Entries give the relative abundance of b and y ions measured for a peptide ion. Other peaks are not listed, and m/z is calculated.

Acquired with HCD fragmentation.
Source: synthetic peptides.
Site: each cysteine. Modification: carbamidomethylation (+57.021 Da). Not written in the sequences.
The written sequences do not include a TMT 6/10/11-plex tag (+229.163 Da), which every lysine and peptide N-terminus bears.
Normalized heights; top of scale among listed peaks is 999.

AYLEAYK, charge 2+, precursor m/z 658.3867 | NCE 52
301.207[999] [b1+] 376.276[140] [y1+] 464.271[410] [b2+] 539.339[40] [y2+] 577.355[110] [b3+] 610.376[30] [y3+] 706.397[90] [b4+]

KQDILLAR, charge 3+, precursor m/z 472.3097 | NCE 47
175.119[380] [y1+] 246.156[70] [y2+] 294.218[40] [b1++] 358.247[40] [b2++] 359.240[60] [y3+] 415.760[999] [b3++] 472.302[150] [b4++] 528.845[50] [b5++] 585.408[170] [y5+] 587.428[10] [b1+]
700.435[20] [y6+] 828.494[20] [y7+] 830.514[40] [b3+]

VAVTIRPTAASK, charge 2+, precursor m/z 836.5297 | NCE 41
329.239[759] [b1+] 376.276[679] [y1+] 400.276[999] [b2+] 463.308[340] [y2+] 499.344[749] [b3+] 534.345[240] [y3+] 536.837[90] [y8++] 600.392[579] [b4+] 605.382[140] [y4+] 713.476[250] [b5+]
803.482[849] [y6+] 869.577[130] [b6+] 1272.784[90] [y10+] 1343.821[130] [y11+]

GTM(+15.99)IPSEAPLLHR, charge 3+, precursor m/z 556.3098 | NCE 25
175.119[50] [y1+] 312.178[60] [y2+] 318.203[290] [y5++] 353.722[110] [y6++] 388.239[50] [b2+] 418.243[10] [y7++] 425.262[60] [y3+] 461.759[20] [y8++] 510.285[649] [y9++] 535.275[649] [b3+]
538.346[50] [y4+] 566.827[20] [y10++] 635.399[749] [y5+] 648.359[999] [b4+] 706.436[230] [y6+] 746.905[10] [b12++] 832.444[40] [b6+] 835.478[150] [y7+] 922.510[220] [y8+] 961.486[100] [b7+]
1019.563[519] [y9+] 1032.523[120] [b8+]

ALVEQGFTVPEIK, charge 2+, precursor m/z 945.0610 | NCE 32
301.207[200] [b1+] 376.276[280] [y1+] 414.291[320] [b2+] 489.360[190] [y2+] 513.360[280] [b3+] 618.402[20] [y3+] 642.402[260] [b4+] 715.455[999] [y4+] 770.461[180] [b5+] 814.524[120] [y5+]
827.482[120] [b6+] 915.571[120] [y6+] 974.551[140] [b7+] 1062.640[50] [y7+] 1075.599[200] [b8+] 1119.661[130] [y8+] 1174.667[210] [b9+] 1247.720[70] [y9+] 1376.762[80] [y10+] 1400.762[40] [b11+]
1475.831[40] [y11+] 1513.846[30] [b12+] 1588.915[20] [y12+]

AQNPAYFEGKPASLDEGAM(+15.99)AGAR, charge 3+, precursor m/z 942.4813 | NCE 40
175.119[370] [y1+] 246.156[50] [y2+] 301.207[649] [b1+] 303.178[120] [y3+] 374.215[250] [y4+] 429.266[649] [b2+] 543.309[999] [b3+] 640.362[150] [b4+] 649.309[20] [y7+] 711.399[370] [b5+]
778.351[30] [y8+] 782.930[210] [b10++] 831.456[20] [b11++] 866.975[40] [b12++] 874.462[240] [b6+] 910.491[50] [b13++] 967.033[20] [b14++] 1021.530[90] [b7+] 1024.546[70] [b15++] 1089.068[10] [b16++]
1117.578[30] [b17++] 1150.573[90] [b8+] 1153.097[10] [b18++] 1207.594[60] [b9+] 1226.615[10] [b19++] 1261.584[20] [y13+]

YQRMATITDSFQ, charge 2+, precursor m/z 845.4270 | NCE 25
147.076[140] [y1+] 294.145[80] [y2+] 381.177[20] [y3+] 393.234[30] [b1+] 490.763[20] [b6++] 496.204[20] [y4+] 547.305[70] [b7++] 597.251[60] [y5+] 597.829[80] [b8++] 655.342[999] [b9++]
677.393[10] [b3+] 698.858[270] [b10++] 710.336[20] [y6+] 772.392[420] [b11++] 808.434[30] [b4+] 811.383[10] [y7+] 879.471[40] [b5+] 980.518[30] [b6+] 1093.603[70] [b7+] 1194.650[20] [b8+]
1309.677[50] [b9+] 1396.709[40] [b10+] 1543.778[70] [b11+]

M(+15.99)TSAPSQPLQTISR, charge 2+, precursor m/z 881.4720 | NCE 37
175.119[330] [y1+] 262.151[120] [y2+] 375.235[100] [y3+] 377.206[160] [b1+] 476.283[130] [y4+] 478.253[70] [b2+] 563.814[20] [y10++] 565.285[120] [b3+] 604.341[90] [y5+] 636.322[240] [b4+]
717.425[30] [y6+] 814.478[470] [y7+] 820.407[40] [b6+] 942.537[110] [y8+] 948.466[180] [b7+] 1029.569[100] [y9+] 1126.621[999] [y10+] 1158.603[20] [b9+] 1197.659[300] [y11+] 1284.691[869] [y12+]
1286.661[10] [b10+] 1385.738[410] [y13+]

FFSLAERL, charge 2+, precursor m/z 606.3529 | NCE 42
132.102[60] [y1+] 288.203[320] [y2+] 377.239[50] [b1+] 417.246[40] [y3+] 488.283[110] [y4+] 540.806[120] [b7++] 601.367[80] [y5+] 611.339[999] [b3+] 724.423[639] [b4+] 795.460[430] [b5+]
924.503[240] [b6+]

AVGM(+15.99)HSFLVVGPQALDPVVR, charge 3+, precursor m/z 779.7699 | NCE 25
175.119[50] [y1+] 371.199[70] [b5++] 414.715[220] [b6++] 470.309[330] [y4+] 488.250[390] [b7++] 497.788[210] [y9++] 526.298[70] [y10++] 544.792[999] [b8++] 575.833[60] [y11++] 585.336[90] [y5+]
594.326[889] [b9++] 604.333[30] [b4+] 625.367[10] [y12++] 643.860[400] [b10++] 672.371[240] [b11++] 698.420[90] [y6+] 741.392[40] [b5+] 769.457[90] [y7+] 784.926[40] [b13++] 820.445[50] [b14++]
828.424[20] [b6+] 876.987[20] [b15++] 897.515[20] [y8+] 934.501[70] [b16++] 975.492[20] [b7+] 994.568[410] [y9+] 1051.589[669] [y10+] 1082.095[10] [b19++] 1088.576[30] [b8+] 1150.658[350] [y11+]
1187.644[60] [b9+] 1249.726[120] [y12+] 1286.713[50] [b10+] 1343.734[60] [b11+] 1362.810[50] [y13+] 1509.879[30] [y14+]

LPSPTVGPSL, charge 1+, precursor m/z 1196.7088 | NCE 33
219.134[20] [y2+] 316.187[150] [y3+] 343.254[999] [b1+] 373.208[180] [y4+] 440.307[90] [b2+] 472.277[140] [y5+] 527.339[490] [b3+] 573.324[20] [y6+] 624.392[10] [b4+] 670.377[470] [y7+]
725.440[460] [b5+] 757.409[50] [y8+] 824.508[519] [b6+] 854.462[470] [y9+] 881.529[310] [b7+] 1065.614[50] [b9+]

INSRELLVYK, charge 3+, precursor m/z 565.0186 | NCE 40
343.254[160] [b1+] 350.719[240] [b4++] 376.276[649] [y1+] 415.240[190] [b5++] 457.297[160] [b2+] 471.782[120] [b6++] 528.324[210] [b7++] 539.339[999] [y2+] 544.329[130] [b3+] 575.363[30] [y7++]
577.858[180] [b8++] 618.879[30] [y8++] 638.407[549] [y3+] 659.390[130] [b9++] 675.901[120] [y9++] 700.430[30] [b4+] 751.492[270] [y4+] 829.473[30] [b5+] 864.576[130] [y5+] 942.557[50] [b6+]
993.618[90] [y6+] 1055.641[100] [b7+] 1154.709[70] [b8+] 1317.773[30] [b9+]